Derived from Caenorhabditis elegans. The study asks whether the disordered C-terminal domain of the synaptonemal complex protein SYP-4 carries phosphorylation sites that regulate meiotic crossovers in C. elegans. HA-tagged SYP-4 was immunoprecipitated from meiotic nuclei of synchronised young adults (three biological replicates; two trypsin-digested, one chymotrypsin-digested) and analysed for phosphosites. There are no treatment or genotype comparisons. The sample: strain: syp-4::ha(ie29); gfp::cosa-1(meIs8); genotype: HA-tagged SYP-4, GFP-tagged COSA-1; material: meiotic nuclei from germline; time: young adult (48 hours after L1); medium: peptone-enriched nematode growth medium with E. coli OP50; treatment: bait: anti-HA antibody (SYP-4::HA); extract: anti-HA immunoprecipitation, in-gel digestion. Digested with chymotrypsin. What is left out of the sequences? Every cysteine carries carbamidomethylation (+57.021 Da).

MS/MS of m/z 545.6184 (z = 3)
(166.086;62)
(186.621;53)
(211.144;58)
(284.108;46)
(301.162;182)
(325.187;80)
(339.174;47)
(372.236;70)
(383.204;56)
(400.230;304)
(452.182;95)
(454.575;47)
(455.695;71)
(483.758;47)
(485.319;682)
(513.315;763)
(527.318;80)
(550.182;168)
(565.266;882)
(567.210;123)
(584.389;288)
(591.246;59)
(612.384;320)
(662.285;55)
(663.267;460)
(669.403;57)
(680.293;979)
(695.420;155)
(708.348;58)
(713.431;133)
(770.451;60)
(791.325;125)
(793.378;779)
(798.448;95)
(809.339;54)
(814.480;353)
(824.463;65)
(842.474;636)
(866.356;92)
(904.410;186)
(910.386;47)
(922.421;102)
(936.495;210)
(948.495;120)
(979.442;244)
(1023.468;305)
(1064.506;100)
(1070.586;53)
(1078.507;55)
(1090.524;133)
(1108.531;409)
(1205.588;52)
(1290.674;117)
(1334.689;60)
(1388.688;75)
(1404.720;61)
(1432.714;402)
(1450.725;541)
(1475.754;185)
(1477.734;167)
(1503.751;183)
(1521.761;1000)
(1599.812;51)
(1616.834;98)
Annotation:
527.318,y(5)
680.293,y(6)
793.378,y(7)
922.421,y(8)
1023.468,y(9)
1334.689,y(12)
301.162,b(3)
400.230,b(4)
513.315,b(5)
612.384,b(6)
713.431,b(7)
842.474,b(8)
1108.531,b(10)
1205.588,b(11)
1432.714,b(13)
1503.751,b(14)
662.285,y(6)-H2O
663.267,y(6)-NH3
904.410,y(8)-H2O
383.204,b(4)-NH3
695.420,b(7)-H2O
824.463,b(8)-H2O
1090.524,b(10)-H2O
708.348,b(13)-NH3++
372.236,a(4)
485.319,a(5)
584.389,a(6)
814.480,a(8)
1404.720,a(13)
1475.754,a(14)
211.144,internal PI
325.187,internal PIN
Putative peptide: GSRVIVTEIDPINAL with a calcium ion in place of two protons (+37.947 Da) (unlocalised)
Confidence: high, 90%
Organism: Caenorhabditis elegans
Observed mass: 1633.833 Da